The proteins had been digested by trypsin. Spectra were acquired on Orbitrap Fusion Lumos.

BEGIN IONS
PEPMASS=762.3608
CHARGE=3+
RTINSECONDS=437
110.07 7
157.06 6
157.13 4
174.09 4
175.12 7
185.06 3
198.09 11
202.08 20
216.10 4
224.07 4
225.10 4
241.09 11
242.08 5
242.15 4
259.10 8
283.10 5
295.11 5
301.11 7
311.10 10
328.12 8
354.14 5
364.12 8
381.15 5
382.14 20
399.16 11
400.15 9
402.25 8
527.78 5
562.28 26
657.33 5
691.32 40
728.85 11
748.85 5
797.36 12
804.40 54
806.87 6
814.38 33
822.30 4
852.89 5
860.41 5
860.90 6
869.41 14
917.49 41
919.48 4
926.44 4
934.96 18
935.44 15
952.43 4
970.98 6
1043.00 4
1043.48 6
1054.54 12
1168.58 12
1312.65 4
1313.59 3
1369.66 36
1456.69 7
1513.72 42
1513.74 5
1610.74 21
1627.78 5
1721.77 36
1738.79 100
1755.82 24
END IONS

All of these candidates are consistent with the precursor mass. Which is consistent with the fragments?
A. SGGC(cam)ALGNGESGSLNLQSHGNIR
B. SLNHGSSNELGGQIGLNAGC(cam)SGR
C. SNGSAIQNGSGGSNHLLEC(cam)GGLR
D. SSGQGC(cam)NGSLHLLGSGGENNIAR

Candidate C.

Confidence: 0.99
Annotated peaks: 1738.79 -> y17-NH3+, 804.40 -> y7+, 1513.72 -> y15+, 917.49 -> y8+, 691.32 -> y6+, 1369.66 -> y13+, 814.38 -> y16++, 562.28 -> y5+, 1755.82 -> y17+, 1610.74 -> y16-NH3+, 202.08 -> b2+, 934.96 -> y18++, 869.41 -> y17-H2O++, 1054.54 -> y9+, 1168.58 -> y10+, 728.85 -> y14++, 399.16 -> b5-H2O+, 241.09 -> b3-H2O+, 198.09 -> internal-GSA-H2O, 400.15 -> b5-NH3+, 259.10 -> b3+, 402.25 -> y4+, 328.12 -> b4-H2O+, 175.12 -> y1+, 110.07 -> imm. H, 1456.69 -> y14+, 1627.78 -> y16+, 527.78 -> y9++, 242.08 -> b3-NH3+, 748.85 -> y15-NH3++, 174.09 -> a2+, 242.15 -> internal-IQ, 1312.65 -> y12+, 216.10 -> internal-GSA, 926.44 -> y18-NH3++, 185.06 -> b2-NH3+